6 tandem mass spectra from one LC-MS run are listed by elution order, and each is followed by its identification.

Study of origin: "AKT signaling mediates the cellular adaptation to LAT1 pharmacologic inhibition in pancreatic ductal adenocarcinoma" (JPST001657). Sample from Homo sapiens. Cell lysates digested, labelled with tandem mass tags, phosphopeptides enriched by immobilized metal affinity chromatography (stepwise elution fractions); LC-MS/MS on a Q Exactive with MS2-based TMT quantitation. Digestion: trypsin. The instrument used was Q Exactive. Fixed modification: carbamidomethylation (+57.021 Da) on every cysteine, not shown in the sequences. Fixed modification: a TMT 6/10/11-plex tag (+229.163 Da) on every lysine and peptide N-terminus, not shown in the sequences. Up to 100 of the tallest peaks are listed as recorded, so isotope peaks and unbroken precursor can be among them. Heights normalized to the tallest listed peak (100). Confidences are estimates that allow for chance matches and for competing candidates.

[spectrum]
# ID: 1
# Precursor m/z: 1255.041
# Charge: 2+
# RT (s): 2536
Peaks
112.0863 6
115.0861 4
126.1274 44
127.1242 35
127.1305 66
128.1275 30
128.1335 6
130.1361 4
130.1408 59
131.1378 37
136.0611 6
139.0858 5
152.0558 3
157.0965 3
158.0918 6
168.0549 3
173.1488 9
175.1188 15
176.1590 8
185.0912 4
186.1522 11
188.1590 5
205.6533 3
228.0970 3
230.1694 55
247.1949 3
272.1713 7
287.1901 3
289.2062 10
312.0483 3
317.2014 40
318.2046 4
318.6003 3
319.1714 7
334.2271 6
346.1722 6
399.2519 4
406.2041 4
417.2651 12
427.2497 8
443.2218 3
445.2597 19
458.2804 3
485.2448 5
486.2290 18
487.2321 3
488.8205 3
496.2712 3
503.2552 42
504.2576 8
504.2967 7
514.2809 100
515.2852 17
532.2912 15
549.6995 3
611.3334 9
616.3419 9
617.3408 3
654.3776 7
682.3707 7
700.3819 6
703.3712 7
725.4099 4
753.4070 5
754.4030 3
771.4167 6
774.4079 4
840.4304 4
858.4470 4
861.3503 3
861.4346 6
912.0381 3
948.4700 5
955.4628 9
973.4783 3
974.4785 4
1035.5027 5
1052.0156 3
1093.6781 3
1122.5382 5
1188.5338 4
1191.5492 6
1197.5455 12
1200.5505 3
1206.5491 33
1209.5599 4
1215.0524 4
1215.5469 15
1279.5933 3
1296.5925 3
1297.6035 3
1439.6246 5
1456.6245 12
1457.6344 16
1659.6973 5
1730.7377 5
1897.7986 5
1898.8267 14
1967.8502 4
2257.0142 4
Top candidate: SQSPAAS[Phospho]DCSSSSSSASLPSSGR
Assignment confidence: 90%
Other candidates: SQSPAASDCS[Phospho]SSSSSASLPSSGR (confidence 5%)
Positional isomers that this scan does not fully resolve.
Mods: phosphorylation on S7
Theoretical neutral mass: 2508.0638 Da
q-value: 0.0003
Peak assignments (first sequence):
ion	m/z
Imm-R-NH3	112.0863
tag reporter	126.1274
tag reporter	127.1242
tag reporter	127.1305
tag reporter	128.1275
tag reporter	128.1335
tag reporter	130.1361
tag reporter	130.1408
tag reporter	131.1378
int. SP-CO	157.0965
y1-NH3	158.0918
y1	175.1188
int. SP	185.0912
cleaved tag	230.1694
a1	289.2062
b1	317.2014
b1 iso1	318.2046
y3	319.1714
y4	406.2041
a2	417.2651
b2-H2O	427.2497
b2	445.2597
y5-H2O	485.2448
y5-NH3	486.2290
y5-NH3 iso1	487.2321
y5	503.2552
y5 iso1	504.2576
a3	504.2967
b3-H2O	514.2809
b3-H2O iso1	515.2852
b3	532.2912
b4-H2O	611.3334
y6	616.3419
y6 iso1	617.3408
b5-H2O	682.3707
b5	700.3819
y7	703.3712
b6-H2O	753.4070
b6	771.4167
y8	774.4079
b7-H3PO4	840.4304
y9	861.4346
y10	948.4700
b8-H3PO4	955.4628
y11	1035.5027
y12	1122.5382
y13-H2O	1191.5492
y13	1209.5599
y14	1296.5925
y14 iso1	1297.6035
y15	1456.6245
y15 iso1	1457.6344

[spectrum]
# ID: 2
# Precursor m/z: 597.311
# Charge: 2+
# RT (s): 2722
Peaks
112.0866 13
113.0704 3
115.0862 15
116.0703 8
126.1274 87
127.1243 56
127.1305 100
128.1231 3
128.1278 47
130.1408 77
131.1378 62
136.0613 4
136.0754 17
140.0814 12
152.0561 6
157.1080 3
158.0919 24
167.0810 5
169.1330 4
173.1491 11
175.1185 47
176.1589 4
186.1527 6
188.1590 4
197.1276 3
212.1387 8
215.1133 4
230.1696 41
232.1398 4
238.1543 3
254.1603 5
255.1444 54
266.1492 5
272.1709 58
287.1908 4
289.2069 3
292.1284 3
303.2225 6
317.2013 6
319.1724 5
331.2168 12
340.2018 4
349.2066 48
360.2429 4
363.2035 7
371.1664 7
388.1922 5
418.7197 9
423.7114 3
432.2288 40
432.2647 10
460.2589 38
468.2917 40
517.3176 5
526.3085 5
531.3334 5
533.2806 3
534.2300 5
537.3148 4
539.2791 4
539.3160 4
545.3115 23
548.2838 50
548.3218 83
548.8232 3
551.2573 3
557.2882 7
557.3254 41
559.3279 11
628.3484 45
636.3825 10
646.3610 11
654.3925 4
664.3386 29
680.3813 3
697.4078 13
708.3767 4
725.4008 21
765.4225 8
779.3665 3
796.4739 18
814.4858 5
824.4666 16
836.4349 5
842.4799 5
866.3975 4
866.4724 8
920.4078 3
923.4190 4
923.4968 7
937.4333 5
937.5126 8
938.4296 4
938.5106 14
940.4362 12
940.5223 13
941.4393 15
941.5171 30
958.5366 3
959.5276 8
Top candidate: TEVS[Phospho]PVPR
Assignment confidence: 99%
Other candidates: none close
Mods: phosphorylation on S4
Theoretical neutral mass: 1192.6056 Da
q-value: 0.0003
Peak assignments:
ion	m/z
Imm-R-NH3	112.0866
tag reporter	126.1274
tag reporter	127.1243
tag reporter	127.1305
tag reporter	128.1231
tag reporter	128.1278
tag reporter	130.1408
tag reporter	131.1378
y1-H2O	157.1080
y1-NH3	158.0919
int. PV-CO	169.1330
y1	175.1185
int. PV	197.1276
cleaved tag	230.1696
y2-H2O	254.1603
y2-NH3	255.1444
y2	272.1709
a1	303.2225
b1	331.2168
a2	432.2647
b2	460.2589
y4	468.2917
a3	531.3334
y5-H3PO4	537.3148
p-H3PO4++	548.3218
p-H3PO4++ iso1	548.8232
b3	559.3279
b4-H3PO4	628.3484
y6-H3PO4	636.3825
b5-H3PO4	725.4008
y7-H3PO4	765.4225
b6-H3PO4	824.4666

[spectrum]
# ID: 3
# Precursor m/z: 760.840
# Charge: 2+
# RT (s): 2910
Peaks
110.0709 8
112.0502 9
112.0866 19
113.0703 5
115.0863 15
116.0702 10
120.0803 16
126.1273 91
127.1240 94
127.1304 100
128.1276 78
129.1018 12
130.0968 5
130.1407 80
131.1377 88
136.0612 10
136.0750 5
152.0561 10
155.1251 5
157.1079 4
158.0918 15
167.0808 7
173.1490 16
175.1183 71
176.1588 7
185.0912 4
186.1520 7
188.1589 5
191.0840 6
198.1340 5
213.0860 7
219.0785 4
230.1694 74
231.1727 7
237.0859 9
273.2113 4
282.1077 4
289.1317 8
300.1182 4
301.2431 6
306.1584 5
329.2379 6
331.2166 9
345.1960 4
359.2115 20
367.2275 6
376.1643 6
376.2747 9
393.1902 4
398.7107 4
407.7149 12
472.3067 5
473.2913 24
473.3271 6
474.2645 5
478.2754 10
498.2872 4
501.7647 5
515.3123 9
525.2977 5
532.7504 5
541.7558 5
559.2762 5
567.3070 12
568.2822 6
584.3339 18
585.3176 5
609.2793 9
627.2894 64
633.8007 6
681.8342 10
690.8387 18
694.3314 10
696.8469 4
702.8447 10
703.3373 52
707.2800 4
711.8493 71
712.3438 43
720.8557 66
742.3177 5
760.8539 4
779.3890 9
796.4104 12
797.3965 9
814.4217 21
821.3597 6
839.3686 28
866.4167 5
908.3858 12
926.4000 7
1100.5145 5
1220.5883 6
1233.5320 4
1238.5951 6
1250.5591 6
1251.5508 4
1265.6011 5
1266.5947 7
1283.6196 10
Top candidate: ERS[Phospho]PDSFSMR
Assignment confidence: 95%
Other candidates: none close
Mods: phosphorylation on S3
Theoretical neutral mass: 1519.6693 Da
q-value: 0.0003
Peak assignments:
ion	m/z
Imm-R-NH3	112.0866
Imm-F	120.0803
tag reporter	126.1273
tag reporter	127.1240
tag reporter	127.1304
tag reporter	128.1276
tag reporter	130.1407
tag reporter	131.1377
y1-H2O	157.1079
y1-NH3	158.0918
y1	175.1183
cleaved tag	230.1694
cleaved tag iso1	231.1727
int. PDS-H2O	282.1077
y2-NH3	289.1317
int. PDS	300.1182
y2	306.1584
a1	331.2166
b1	359.2115
y3-NH3	376.1643
y3	393.1902
b5-H3PO4++	398.7107
b2-NH3	498.2872
b2	515.3123
y9-H3PO4++	532.7504
b8-H3PO4++	559.2762
b3-H3PO4	584.3339
y5-H2O	609.2793
y5	627.2894
p-H3PO4++	711.8493
y6	742.3177
b5-H3PO4	796.4104
y7-H2O	821.3597
y7	839.3686
y8-H3PO4	908.3858

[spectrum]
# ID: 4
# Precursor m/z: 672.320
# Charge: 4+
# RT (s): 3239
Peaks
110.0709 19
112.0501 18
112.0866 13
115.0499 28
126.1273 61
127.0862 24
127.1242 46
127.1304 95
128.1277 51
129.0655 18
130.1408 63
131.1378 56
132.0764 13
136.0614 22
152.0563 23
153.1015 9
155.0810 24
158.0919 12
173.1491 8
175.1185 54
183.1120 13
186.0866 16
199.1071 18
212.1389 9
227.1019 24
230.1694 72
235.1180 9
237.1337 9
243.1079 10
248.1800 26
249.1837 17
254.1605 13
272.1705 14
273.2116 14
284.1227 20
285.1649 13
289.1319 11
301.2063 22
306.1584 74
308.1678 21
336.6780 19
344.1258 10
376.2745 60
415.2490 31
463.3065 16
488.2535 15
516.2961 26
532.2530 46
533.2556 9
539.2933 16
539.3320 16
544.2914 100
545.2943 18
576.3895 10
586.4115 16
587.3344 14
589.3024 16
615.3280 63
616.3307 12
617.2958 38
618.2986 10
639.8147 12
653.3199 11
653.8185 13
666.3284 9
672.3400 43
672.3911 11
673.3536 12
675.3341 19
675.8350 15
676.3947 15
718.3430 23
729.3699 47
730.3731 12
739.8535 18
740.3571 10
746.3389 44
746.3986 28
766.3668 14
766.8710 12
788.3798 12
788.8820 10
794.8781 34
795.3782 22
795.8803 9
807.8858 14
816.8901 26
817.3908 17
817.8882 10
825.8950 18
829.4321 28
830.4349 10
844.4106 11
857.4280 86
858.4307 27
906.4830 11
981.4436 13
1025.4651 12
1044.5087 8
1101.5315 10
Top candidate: ANEAGGQVGPEAPRPPETS[Phospho]PEMR
Assignment confidence: 85%
Other candidates: ANEAGGQVGPEAPRPPET[Phospho]SPEMR (confidence 10%)
Positional isomers that this scan does not fully resolve.
Mods: phosphorylation on S19
Theoretical neutral mass: 2685.2421 Da
Peak assignments (first sequence):
ion	m/z
Imm-R-NH3	112.0866
tag reporter	126.1273
tag reporter	127.1242
tag reporter	127.1304
tag reporter	128.1277
tag reporter	130.1408
tag reporter	131.1378
y1-NH3	158.0919
y1	175.1185
int. AGG	186.0866
cleaved tag	230.1694
int. GGQ	243.1079
a1	273.2116
int. GPE	284.1227
y2-NH3	289.1319
b1	301.2063
y2	306.1584
b2	415.2490
a3	516.2961
y4	532.2530
y4 iso1	533.2556
b3	544.2914
b3 iso1	545.2943
a4	587.3344
b4	615.3280
b4 iso1	616.3307
y11-H3PO4++	639.8147
y12-H3PO4++	675.3341
y12-H3PO4++ iso1	675.8350
b6	729.3699
b6 iso1	730.3731
y13-H3PO4++	739.8535
y13-H3PO4++ iso1	740.3571
y14-H3PO4++	788.3798
y14-H3PO4++ iso1	788.8820
y15-H3PO4++	816.8901
y15-H3PO4++ iso1	817.3908
y15-H3PO4++ iso2	817.8882
a7	829.4321
a7 iso1	830.4349
b7	857.4280
b7 iso1	858.4307
y9-H3PO4	1025.4651

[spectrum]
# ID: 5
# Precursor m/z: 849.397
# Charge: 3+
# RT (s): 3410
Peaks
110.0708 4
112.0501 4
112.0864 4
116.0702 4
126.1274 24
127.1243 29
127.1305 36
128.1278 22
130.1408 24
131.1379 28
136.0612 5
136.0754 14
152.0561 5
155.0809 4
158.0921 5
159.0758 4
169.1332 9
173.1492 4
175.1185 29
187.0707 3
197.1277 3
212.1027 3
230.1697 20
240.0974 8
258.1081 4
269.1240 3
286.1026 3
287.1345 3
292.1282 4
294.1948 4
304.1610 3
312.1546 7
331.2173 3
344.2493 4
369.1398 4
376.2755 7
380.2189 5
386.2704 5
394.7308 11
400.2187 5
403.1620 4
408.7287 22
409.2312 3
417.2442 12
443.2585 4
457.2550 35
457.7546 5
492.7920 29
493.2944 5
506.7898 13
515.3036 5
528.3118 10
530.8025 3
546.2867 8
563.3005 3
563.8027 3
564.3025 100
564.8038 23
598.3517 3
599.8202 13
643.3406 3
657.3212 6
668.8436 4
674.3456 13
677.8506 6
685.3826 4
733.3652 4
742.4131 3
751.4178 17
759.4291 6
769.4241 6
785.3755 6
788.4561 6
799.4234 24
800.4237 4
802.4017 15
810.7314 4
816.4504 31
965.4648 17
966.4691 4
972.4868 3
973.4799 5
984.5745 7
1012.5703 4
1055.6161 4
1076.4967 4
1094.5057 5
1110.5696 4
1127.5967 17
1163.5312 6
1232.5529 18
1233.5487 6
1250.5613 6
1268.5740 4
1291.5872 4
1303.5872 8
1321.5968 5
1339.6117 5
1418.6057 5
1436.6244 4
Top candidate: RQTSGGPVDASS[Phospho]EYQQELER
Assignment confidence: 98%
Other candidates: none close
Mods: phosphorylation on S12
Theoretical neutral mass: 2545.1649 Da
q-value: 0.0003
Peak assignments:
ion	m/z
Imm-R-NH3	112.0864
tag reporter	126.1274
tag reporter	127.1243
tag reporter	127.1305
tag reporter	128.1278
tag reporter	130.1408
tag reporter	131.1379
Imm-Y	136.0754
int. GP	155.0809
y1-NH3	158.0921
int. AS	159.0758
int. PV-CO	169.1332
y1	175.1185
int. DA	187.0707
int. PV	197.1277
int. GGP	212.1027
cleaved tag	230.1697
int. QE-H2O	240.0974
int. QE	258.1081
y2-NH3	287.1345
int. YQ	292.1282
y2	304.1610
int. PVD	312.1546
b5++	380.2189
b1	386.2704
y3-NH3	400.2187
b6++	408.7287
b6++ iso1	409.2312
y3	417.2442
b7++	457.2550
b7++ iso1	457.7546
b8++	506.7898
y4	546.2867
b9++	564.3025
b9++ iso1	564.8038
b3-NH3	598.3517
b10++	599.8202
b11++	643.3406
y5-NH3	657.3212
y5	674.3456
b12-H3PO4++	677.8506
b4-NH3	685.3826
b5	759.4291
y6-NH3	785.3755
a6	788.4561
b6-NH3	799.4234
b6-NH3 iso1	800.4237
y6	802.4017
b6	816.4504
y7	965.4648
y7 iso1	966.4691
a8	984.5745
b8	1012.5703
y8-H2O	1076.4967
y8	1094.5057
b9-NH3	1110.5696
b9	1127.5967
y9-H3PO4	1163.5312
y10-H3PO4	1250.5613
y11-H3PO4	1321.5968
y12-H3PO4	1436.6244

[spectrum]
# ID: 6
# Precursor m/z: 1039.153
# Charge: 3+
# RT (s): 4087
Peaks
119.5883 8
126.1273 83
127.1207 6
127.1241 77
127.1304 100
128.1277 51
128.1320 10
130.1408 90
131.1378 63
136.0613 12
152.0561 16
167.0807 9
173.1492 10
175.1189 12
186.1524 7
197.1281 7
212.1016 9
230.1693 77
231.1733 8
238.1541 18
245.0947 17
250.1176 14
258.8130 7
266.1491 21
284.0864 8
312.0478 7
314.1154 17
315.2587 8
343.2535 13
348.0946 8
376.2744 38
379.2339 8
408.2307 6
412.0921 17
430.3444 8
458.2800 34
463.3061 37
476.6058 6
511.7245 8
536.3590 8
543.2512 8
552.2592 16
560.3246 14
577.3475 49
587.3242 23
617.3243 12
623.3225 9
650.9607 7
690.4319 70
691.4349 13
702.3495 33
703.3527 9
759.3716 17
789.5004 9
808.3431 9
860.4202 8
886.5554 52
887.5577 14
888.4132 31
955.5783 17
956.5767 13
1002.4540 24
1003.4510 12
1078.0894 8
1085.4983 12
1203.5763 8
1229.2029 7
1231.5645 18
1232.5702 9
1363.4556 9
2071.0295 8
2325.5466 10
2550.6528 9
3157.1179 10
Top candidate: IDEDGENTQIEDTEPM[Oxidation]S[Phospho]PVLNSK
Assignment confidence: 95%
Other candidates: none close
Mods: oxidation on M16 and phosphorylation on S17
Theoretical neutral mass: 3114.4358 Da
Peak assignments:
ion	m/z
tag reporter	126.1273
tag reporter	127.1207
tag reporter	127.1241
tag reporter	127.1304
tag reporter	128.1277
tag reporter	128.1320
tag reporter	130.1408
tag reporter	131.1378
int. PV	197.1281
cleaved tag	230.1693
cleaved tag iso1	231.1733
int. PM[Oxidation]	245.0947
a1	315.2587
b1	343.2535
y1	376.2744
int. PM[Oxidation]S[Phospho]	412.0921
b2	458.2800
y2	463.3061
y3-NH3	560.3246
y3	577.3475
b3	587.3242
y4	690.4319
y4 iso1	691.4349
b4	702.3495
b4 iso1	703.3527
b5	759.3716
y5	789.5004
a6	860.4202
y6	886.5554
y6 iso1	887.5577
b6	888.4132
y7-H3PO4	955.5783
y7-H3PO4 iso1	956.5767
b7	1002.4540
b7 iso1	1003.4510
b8-H2O	1085.4983
b9	1231.5645
b9 iso1	1232.5702